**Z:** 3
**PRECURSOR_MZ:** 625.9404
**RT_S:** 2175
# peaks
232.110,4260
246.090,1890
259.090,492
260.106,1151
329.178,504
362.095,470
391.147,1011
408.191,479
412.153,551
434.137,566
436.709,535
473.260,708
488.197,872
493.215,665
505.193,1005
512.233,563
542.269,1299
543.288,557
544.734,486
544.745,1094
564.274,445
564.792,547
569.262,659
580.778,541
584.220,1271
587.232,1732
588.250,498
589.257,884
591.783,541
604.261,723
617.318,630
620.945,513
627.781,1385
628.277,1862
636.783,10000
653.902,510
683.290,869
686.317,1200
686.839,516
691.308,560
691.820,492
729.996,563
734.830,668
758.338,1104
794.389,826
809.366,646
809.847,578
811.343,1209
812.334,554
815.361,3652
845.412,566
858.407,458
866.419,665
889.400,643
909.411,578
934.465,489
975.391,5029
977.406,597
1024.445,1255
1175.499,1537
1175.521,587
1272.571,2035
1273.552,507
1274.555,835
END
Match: C(cam)VMNVPSLC(cam)GTDHTER
Conf.: high, 99%
PTMs: carbamidomethylation on C1 and carbamidomethylation on C9; Molecular formula: C74H122N24O27S3; Monoisotopic mass: 1874.8073 Da; Precursor mass error: -4.2 ppm; Matched intensity: 64%; Backbone bonds with an ion: 11 of 15; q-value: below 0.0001; Protein: Protein kinase C beta type (PRKCB, P05771); Protein's organism: Homo sapiens; Measured neutral mass: 1874.799 Da
Assignments: a(2) 232.11 | internal-MN 246.09 | b(2) 260.11 | b(3) 391.15 | y(7)++ 408.19 | internal-C(cam)GTD 434.14 | y(8)++ 488.20 | b(4) 505.19 | y(4) 542.27 | y(9)++ 544.75 | b(5)-NH3 587.23 | y(10)++ 588.25 | b(5) 604.26 | y(11)-H2O++ 627.78 | y(11)-NH3++ 628.28 | y(11)++ 636.78 | b(6)-H2O 683.29 | y(12)++ 686.32 | y(13)-NH3++ 734.83 | y(6) 758.34 | y(7) 815.36 | y(15)++ 858.41 | y(8) 975.39 | y(10) 1175.52 | y(11) 1272.57

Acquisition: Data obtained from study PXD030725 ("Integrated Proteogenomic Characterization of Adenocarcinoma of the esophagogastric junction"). The analysed material came from Homo sapiens. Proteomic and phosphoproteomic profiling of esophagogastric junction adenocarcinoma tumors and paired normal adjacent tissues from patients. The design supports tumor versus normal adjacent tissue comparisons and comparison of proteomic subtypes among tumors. Peptides were produced with trypsin as the protease. Measurements were performed with autoflex as the instrument.